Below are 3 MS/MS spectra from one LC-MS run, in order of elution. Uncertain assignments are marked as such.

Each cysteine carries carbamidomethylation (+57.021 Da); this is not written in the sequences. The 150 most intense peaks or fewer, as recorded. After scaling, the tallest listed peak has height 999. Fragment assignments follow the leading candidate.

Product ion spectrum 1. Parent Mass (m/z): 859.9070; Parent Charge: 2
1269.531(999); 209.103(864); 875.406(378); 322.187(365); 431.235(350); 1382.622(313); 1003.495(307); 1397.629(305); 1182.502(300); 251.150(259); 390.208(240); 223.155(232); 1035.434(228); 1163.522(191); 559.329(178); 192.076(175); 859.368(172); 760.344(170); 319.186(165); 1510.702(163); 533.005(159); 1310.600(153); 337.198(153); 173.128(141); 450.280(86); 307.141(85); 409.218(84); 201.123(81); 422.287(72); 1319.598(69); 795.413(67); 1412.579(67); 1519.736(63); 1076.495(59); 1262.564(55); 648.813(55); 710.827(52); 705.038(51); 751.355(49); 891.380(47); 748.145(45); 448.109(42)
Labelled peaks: b2 at 209.103, b3 at 322.187, b4 at 409.218, y4 at 559.329, y8 at 1003.495, y9 at 1163.522, y10 at 1310.600, y11 at 1397.629, y12 at 1510.702
Likeliest peptide: AHISFCPTMDQQRK (60%); KAHISFCPTMDQQR (30%)
The evidence is split between these peptides.

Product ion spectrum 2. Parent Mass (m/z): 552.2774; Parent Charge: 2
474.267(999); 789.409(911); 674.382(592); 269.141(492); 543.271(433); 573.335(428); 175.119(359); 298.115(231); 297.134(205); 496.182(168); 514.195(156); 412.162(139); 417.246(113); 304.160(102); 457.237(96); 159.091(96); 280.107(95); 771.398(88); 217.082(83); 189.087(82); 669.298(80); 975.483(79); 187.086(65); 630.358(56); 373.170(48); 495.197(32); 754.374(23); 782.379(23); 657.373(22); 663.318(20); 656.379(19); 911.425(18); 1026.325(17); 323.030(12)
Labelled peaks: imm(W) at 159.091, y1 at 175.119, internal DT-CO at 189.087, internal DT at 217.082, b2-H2O at 297.134, b2-NH3 at 298.115, y2 at 304.160, internal DTVG at 373.170, b3-H2O at 412.162, y3 at 417.246, y4-NH3 at 457.237, y4 at 474.267, b4-NH3 at 514.195, p-H2O^2 at 543.271, y5 at 573.335, b6-H2O at 669.298, y6 at 674.382, y7-H2O at 771.398, b7-H2O at 782.379, y7 at 789.409, b8-H2O at 911.425, y8 at 975.483
Likeliest peptide: QWDTVGLER (99%)

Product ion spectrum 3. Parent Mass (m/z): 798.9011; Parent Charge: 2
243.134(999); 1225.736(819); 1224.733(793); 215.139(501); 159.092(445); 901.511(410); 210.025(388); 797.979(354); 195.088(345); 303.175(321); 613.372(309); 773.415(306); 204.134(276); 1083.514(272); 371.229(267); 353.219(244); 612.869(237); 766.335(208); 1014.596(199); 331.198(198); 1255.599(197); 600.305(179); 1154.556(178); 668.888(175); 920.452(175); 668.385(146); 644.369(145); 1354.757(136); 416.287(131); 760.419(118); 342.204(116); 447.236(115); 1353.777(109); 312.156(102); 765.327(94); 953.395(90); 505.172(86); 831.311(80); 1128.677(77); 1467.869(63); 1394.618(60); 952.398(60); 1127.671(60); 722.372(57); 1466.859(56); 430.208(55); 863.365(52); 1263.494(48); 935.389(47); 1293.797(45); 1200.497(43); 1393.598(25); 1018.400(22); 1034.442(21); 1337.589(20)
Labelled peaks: y2 at 204.134, a2 at 215.139, b2 at 243.134, b3 at 342.204, y4 at 416.287, internal CNTE at 505.172, y7 at 760.419, y8 at 920.452, y9 at 1083.514, y10 at 1154.556, y11 at 1255.599
Likeliest peptide: IEVTAYCNTELVGK (99%)
Probable second peptide in the scan: KLEPLIKEIVEQR (2+), giving b3 at 371.229, y5 at 644.369, y6 at 773.415, y7 at 901.511, y8 at 1014.596, y10 at 1224.733, y11 at 1353.777, y12 at 1466.859

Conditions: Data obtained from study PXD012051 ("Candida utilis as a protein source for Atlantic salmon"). Organism of origin: Salmo salar. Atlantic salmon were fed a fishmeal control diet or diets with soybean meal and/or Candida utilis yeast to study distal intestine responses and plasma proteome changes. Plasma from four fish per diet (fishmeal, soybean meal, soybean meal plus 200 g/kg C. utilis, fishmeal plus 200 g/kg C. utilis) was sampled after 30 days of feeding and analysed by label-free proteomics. Conditions of this sample: material: blood plasma. The sample was digested using trypsin. Instrument for these spectra: Q Exactive.